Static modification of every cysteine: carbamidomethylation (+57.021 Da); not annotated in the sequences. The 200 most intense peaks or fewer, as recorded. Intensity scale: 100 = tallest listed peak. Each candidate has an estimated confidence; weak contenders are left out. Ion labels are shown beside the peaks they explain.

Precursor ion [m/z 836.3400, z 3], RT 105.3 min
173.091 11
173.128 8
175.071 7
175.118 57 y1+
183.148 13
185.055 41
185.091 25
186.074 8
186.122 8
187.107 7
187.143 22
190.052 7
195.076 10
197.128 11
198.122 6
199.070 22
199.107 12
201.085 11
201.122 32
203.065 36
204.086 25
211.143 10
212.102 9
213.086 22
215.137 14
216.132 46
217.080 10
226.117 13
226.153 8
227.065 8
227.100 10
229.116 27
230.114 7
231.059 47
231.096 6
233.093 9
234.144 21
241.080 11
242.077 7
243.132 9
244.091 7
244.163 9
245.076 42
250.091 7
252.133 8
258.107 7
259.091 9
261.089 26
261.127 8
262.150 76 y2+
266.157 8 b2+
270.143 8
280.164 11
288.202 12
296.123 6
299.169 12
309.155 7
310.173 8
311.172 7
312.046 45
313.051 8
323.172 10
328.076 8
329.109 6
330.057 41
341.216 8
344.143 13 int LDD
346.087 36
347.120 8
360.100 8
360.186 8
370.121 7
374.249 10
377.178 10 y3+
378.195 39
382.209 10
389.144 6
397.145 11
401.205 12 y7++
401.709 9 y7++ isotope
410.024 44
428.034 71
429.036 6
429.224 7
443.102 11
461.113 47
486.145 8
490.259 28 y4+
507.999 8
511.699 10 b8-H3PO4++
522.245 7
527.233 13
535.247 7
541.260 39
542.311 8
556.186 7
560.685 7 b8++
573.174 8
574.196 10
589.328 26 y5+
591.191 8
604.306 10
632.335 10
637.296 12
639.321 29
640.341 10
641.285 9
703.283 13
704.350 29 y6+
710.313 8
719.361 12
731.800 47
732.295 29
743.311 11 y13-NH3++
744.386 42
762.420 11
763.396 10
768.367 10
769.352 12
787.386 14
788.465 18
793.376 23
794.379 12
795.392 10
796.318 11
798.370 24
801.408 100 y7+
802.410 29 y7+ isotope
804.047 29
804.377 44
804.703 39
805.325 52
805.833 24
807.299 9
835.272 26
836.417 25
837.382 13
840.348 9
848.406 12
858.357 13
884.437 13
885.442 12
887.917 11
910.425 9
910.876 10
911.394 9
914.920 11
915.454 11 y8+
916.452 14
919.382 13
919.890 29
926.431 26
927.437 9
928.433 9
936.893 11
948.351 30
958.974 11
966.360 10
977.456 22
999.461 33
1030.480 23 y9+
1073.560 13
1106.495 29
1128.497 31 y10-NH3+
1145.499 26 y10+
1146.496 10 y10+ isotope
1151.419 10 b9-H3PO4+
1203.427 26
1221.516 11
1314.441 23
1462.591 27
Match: KHY(ph)LS(ph)SEDELDDNPDVLDSR
Reliability: 40%
Next best: KHY(ph)LSS(ph)EDELDDNPDVLDSR (30%); KHYLS(ph)S(ph)EDELDDNPDVLDSR (25%)
The site of the modification is ambiguous.
Protein's organism: Macaca mulatta; Measured neutral mass: 2505.998 Da

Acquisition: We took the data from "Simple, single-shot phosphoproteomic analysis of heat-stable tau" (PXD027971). Species in the dataset: Macaca mulatta and Rattus norvegicus. Sample details: material: dorsolateral prefrontal cortex; time: 28.6 years of age; age group: aged; extract: heat-stable fraction, TiO2 phosphopeptide enrichment. Digestion enzyme: trypsin. Acquisition instrument: Q Exactive.